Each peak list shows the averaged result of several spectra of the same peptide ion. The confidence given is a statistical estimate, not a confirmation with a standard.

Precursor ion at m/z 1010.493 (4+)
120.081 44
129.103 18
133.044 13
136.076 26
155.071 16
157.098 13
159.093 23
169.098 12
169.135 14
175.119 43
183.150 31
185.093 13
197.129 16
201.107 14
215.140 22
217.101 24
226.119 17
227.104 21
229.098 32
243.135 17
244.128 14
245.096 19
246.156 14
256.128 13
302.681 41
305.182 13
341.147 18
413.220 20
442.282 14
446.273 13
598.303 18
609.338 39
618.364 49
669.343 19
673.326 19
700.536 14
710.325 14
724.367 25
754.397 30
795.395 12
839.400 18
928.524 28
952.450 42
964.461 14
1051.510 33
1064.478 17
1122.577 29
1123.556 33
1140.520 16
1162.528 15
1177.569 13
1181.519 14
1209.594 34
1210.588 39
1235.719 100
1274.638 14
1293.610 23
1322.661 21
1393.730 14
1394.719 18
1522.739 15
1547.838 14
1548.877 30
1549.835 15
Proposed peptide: LEMEGLQYSEIPMLAGGN(deam)LPLMQQALSAVNN(deam)DYSLAR
Conf.: possible, 55%
Next best: LEMEGLQYSEIPMLAGGN(deam)LPLMQQ(deam)ALSAVNNDYSLAR, unlikely, 20%; LEMEGLQYSEIPMLAGGN(deam)LPLMQ(deam)QALSAVNNDYSLAR, unlikely, 10%
From protein: Penicillin-binding protein activator LpoA (lpoA, P45464) | Taxon: Escherichia coli
Matched peaks (best match):
Y immonium 136.08
y1 175.12
a2 215.14
b2 243.14
y2 246.16
y5²⁺ 305.18
internal PMLA 413.22
y4 446.27
internal PLMQQ 598.30
y5 609.34
internal PLMQQA 669.34
b6 673.33
y6 724.37
y7 839.40
b8 964.46
b9 1051.51
y10 1123.56
b10-H2O 1162.53
y11 1210.59
b11 1293.61
y13 1394.72
y14 1522.74

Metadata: Sample source (organism): Escherichia coli. Peptide fragmentation: HCD.